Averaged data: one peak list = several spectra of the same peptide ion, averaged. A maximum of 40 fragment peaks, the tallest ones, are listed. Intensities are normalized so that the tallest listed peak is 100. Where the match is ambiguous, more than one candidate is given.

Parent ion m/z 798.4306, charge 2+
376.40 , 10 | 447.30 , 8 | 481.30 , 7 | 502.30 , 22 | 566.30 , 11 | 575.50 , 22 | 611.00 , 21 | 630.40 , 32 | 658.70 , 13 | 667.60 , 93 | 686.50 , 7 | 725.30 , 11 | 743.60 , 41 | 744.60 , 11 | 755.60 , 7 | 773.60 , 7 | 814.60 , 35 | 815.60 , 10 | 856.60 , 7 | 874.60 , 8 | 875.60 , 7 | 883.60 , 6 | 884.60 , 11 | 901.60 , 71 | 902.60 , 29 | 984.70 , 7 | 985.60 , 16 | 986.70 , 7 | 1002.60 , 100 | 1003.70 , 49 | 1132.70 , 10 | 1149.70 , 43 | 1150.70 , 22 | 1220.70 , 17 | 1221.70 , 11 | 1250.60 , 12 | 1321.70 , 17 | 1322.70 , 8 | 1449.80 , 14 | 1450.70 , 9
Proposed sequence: FDIAFTSALQRAQK, probability 99%
PTMs: none
Molecular formula: C72H114N20O21
Explained intensity: 91%
Source protein: Phosphoglycerate mutase (gpm1, P36623)
Protein positions: 56-69
Taxon: Schizosaccharomyces pombe
What each peak is:
m/z 376.40: b3
m/z 447.30: b4
m/z 502.30: y4
m/z 566.30: a5
m/z 575.50: y10 2+
m/z 611.00: y11 2+
m/z 630.40: y5
m/z 667.60: y12 2+
m/z 743.60: y6
m/z 744.60: y6 isotope
m/z 814.60: y7
m/z 815.60: y7 isotope
m/z 883.60: y8-H2O
m/z 884.60: y8-NH3
m/z 901.60: y8
m/z 902.60: y8 isotope
m/z 984.70: y9-H2O
m/z 985.60: y9-NH3
m/z 986.70: y9-NH3 isotope
m/z 1002.60: y9
m/z 1003.70: y9 isotope
m/z 1132.70: y10-NH3
m/z 1149.70: y10
m/z 1150.70: y10 isotope
m/z 1220.70: y11
m/z 1221.70: y11 isotope
m/z 1250.60: b11
m/z 1321.70: b12
m/z 1322.70: b12 isotope
m/z 1449.80: b13
m/z 1450.70: b13 isotope

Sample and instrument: Sample origin: Schizosaccharomyces pombe. Fragmentation by CID. Fragments were measured at unit resolution, so match them within 0.5 m/z.